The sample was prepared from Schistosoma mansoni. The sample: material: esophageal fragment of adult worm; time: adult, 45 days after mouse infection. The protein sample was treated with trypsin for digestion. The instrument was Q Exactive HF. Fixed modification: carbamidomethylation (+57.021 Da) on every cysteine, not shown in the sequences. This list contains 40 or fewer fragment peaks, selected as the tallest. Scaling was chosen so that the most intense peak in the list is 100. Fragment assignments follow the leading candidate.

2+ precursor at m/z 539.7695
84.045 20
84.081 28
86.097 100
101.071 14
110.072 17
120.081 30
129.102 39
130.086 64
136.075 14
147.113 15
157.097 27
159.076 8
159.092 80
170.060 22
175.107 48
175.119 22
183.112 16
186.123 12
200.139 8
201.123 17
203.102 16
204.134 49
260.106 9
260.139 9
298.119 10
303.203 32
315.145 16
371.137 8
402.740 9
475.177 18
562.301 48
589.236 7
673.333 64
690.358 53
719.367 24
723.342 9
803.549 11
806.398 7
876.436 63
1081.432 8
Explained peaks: [(147.113, "y1"), (204.134, "y2"), (303.203, "y3"), (562.301, "y5"), (690.358, "y6"), (876.436, "y7"), (203.102, "b2"), (129.102, "y1-H2O"), (130.086, "y1-NH3"), (186.123, "y2-H2O"), (673.333, "y6-NH3"), (175.107, "a2"), (157.097, "int(VG)"), (260.106, "int(CV)"), (315.145, "int(WQ)"), (475.177, "int(WQC)"), (84.045, "Q-NH3 immonium"), (84.081, "K-NH3 immonium"), (101.071, "Q immonium"), (159.092, "W immonium")]
Suggested sequence: TTWQCVVGK
Confidence: 99%
Close rivals: n/a
Mods: only the fixed ones
Molecular formula: C47H75N13O14S
Precursor mass error: -3.0 ppm
Share of listed intensity explained: 67%
Bonds covered: 6 of 8
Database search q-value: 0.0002
Observed mass: 1077.524 Da